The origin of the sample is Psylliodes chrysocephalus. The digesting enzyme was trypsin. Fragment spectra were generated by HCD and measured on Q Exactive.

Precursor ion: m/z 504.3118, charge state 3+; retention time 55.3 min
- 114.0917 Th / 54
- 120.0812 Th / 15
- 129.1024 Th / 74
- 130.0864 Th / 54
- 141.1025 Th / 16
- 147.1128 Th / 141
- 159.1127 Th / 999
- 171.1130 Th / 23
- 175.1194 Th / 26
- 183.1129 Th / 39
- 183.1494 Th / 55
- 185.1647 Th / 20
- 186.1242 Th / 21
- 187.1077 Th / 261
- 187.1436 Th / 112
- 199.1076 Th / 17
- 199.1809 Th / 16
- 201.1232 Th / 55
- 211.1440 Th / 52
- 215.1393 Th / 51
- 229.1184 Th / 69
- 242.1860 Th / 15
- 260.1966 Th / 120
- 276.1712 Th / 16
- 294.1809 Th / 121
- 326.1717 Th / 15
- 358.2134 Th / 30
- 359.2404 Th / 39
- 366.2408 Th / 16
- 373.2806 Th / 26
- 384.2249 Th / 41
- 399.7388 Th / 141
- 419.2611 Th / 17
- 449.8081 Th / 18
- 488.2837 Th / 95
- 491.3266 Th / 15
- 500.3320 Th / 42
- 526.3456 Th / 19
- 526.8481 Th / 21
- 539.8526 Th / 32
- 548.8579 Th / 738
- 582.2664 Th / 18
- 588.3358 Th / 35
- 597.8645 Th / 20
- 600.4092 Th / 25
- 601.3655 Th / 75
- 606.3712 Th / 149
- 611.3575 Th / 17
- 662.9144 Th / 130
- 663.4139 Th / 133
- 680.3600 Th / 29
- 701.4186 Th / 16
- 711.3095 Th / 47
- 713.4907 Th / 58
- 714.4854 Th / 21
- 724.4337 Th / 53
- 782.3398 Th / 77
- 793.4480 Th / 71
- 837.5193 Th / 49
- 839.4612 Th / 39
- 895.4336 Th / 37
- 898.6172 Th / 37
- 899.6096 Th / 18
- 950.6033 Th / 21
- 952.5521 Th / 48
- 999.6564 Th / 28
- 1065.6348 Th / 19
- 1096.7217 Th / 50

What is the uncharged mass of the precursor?
Evaluating 3 × (m/z − 1.00728) gives 1509.914 Da.

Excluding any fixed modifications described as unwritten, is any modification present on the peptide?
Yes. To report: carbamidomethylation on K7.

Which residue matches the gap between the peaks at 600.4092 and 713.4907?
gap=113.0815; residue=leucine or isoleucine (L/I); residue mass=113.0841

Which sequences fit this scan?
- SVIDPTK(cam)LNIIIK (confidence 0.90)

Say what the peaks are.
129.1024 → y1-H2O
130.0864 → y1-NH3
147.1128 → y1
159.1127 → a2
171.1130 → int(PT-CO)
187.1077 → b2
187.1436 → y3++
199.1076 → int(PT)
201.1232 → int(ID-CO)
229.1184 → int(ID)
242.1860 → y2-H2O
260.1966 → y2
326.1717 → int(IDP)
373.2806 → y3
384.2249 → int(PTK(cam))
449.8081 → y7++
491.3266 → y8-H2O++
500.3320 → y8++
539.8526 → y9-H2O++
548.8579 → y9++
600.4092 → y5
606.3712 → y10++
662.9144 → y11++
663.4139 → y11++ isotope
713.4907 → y6
724.4337 → int(PTK(cam)LNI)
999.6564 → y8